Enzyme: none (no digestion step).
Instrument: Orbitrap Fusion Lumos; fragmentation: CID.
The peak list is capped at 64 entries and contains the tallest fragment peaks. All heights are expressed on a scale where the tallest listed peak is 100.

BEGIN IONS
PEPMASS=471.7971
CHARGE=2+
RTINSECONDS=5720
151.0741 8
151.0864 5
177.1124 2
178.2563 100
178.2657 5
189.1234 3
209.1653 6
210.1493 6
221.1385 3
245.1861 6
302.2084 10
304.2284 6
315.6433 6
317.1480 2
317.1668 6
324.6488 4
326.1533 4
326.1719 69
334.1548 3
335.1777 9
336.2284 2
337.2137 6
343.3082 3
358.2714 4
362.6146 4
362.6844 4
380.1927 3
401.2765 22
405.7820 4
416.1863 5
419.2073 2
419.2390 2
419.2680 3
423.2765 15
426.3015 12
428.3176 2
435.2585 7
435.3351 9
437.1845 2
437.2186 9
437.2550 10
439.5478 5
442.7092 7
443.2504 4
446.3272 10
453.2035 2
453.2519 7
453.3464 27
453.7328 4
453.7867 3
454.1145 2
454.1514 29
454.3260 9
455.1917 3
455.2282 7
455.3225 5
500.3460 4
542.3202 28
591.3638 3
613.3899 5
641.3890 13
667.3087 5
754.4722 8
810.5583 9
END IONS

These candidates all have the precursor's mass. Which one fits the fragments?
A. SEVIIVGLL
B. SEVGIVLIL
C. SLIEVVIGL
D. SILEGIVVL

C

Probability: 0.95
Peak identities: 189.1234 y2; 302.2084 y3; 401.2765 y4; 443.2504 b4; 500.3460 y5; 542.3202 b5; 613.3899 a6; 641.3890 b6; 754.4722 b7